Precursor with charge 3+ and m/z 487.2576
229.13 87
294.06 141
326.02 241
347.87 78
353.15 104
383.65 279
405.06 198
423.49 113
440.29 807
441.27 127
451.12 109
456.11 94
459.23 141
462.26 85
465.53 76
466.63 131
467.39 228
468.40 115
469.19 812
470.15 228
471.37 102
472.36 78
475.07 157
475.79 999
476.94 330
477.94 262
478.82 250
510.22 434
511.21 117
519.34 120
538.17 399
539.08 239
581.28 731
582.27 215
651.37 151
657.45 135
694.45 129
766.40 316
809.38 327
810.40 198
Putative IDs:
* HVPGFIDLASEFK - 0.99
PTMs: none
Theoretical neutral mass: 1458.7507 Da
Matched intensity: 59%
Backbone bonds with an ion: 8 of 12
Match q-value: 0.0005
Neutral mass: 1458.751 Da
Identified fragments: 294.06: y2 | 510.22: y4 | 581.28: y5 | 694.45: y6 | 347.87: y6++ | 809.38: y7 | 538.17: b5 | 651.37: b6 | 326.02: b6++ | 766.40: b7 | 383.65: b7++ | 440.29: b8++ | 475.79: b9++ | 519.34: b10++ | 657.45: b12++ | 511.21: y4 isotope | 582.27: y5 isotope | 810.40: y7 isotope

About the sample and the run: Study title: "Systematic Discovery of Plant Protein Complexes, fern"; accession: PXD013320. Sample organism: Ceratopteris richardii. Conditions of this sample: run type: fraction series; material: frond extract; extract: native extract, size exclusion chromatography. Cleaved with trypsin. Recorded on Orbitrap Fusion. Fragment m/z values are accurate only to about 0.5.